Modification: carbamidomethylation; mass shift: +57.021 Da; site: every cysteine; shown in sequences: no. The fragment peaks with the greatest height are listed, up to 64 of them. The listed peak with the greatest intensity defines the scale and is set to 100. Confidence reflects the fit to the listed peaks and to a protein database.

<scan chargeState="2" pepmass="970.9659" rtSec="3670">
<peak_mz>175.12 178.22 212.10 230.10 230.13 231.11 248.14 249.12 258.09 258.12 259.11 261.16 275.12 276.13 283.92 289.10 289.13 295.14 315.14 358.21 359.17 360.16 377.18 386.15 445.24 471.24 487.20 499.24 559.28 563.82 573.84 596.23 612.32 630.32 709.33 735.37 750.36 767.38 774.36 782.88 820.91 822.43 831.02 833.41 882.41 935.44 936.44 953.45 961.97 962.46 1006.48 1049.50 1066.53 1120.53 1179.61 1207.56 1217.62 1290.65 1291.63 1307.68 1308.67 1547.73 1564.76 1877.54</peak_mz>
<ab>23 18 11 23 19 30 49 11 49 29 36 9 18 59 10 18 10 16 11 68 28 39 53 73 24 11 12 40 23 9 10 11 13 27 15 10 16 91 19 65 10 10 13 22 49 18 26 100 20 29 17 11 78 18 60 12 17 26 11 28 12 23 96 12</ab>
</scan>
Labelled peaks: y(2) 261.16, y(3) 358.21, y(4) 445.24, y(5) 559.28, y(6) 630.32, y(7) 767.38, y(8) 882.41, y(9) 953.45, y(10) 1066.53, y(11) 1179.61, y(12) 1307.68, y(14) 1564.76, y(14)++ 782.88, y(15)++ 833.41, b(2) 276.13, b(3) 377.18, y(6)-H2O 612.32, y(7)-NH3 750.36, y(9)-H2O 935.44, y(10)-NH3 1049.50, y(12)-NH3 1290.65, y(14)-NH3 1547.73, y(14)-NH3++ 774.36, b(2)-H2O 258.12, b(2)-NH3 259.11, b(3)-H2O 359.17, b(3)-NH3 360.16, a(2) 248.14, precursor-H2O++ 961.97, precursor-NH3++ 962.46, int. PN 212.10, int. PC-CO 230.10, int. PC 258.09, int. CQ 289.10, int. PCQ 386.15, int. PCQL 499.24
Candidates:
1) QFTPCQLLADHANSPNK - 0.99
Molecular formula: C83H129N25O27S; Calculated monoisotopic mass: 1939.9210 Da; Bond coverage: 13 of 16; Measured neutral mass: 1939.917 Da

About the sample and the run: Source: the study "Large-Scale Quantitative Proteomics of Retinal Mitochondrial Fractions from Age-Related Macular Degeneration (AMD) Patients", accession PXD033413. The material is from Homo sapiens. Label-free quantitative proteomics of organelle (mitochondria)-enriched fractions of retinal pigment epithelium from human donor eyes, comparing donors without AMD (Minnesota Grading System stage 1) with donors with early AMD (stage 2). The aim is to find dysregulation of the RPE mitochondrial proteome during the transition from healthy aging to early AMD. Enzyme: trypsin. These spectra were measured on Orbitrap Fusion Lumos.